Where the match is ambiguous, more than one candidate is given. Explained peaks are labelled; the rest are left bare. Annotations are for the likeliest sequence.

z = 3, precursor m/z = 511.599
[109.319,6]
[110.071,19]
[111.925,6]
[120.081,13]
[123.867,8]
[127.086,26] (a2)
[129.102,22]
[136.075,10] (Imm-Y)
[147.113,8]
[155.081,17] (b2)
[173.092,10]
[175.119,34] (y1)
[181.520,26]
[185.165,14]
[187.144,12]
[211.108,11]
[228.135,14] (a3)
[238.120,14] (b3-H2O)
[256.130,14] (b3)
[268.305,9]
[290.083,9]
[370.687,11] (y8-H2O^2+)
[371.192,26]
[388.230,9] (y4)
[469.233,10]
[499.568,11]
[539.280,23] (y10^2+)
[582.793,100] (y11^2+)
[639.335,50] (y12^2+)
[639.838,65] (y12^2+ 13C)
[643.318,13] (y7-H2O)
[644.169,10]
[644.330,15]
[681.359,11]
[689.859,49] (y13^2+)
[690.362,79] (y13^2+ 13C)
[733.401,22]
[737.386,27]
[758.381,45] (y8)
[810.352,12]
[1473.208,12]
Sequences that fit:
1. GPTISYRPESGGGVR, 99%
PTMs: none
Formula: C65H105N21O22
Share of listed intensity explained: 63%
Stretches of unproven order: G1-P2, Y6-R7, P8-G11, G12-V14

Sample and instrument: This sample is of Toxoplasma gondii ME49 origin. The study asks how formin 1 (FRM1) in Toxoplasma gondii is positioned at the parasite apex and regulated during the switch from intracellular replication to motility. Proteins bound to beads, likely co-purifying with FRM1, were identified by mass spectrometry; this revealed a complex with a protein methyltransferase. The sample: strain: ME49; extract: in-gel tryptic digest. Proteins were proteolysed with trypsin. The spectra were recorded on Orbitrap Eclipse.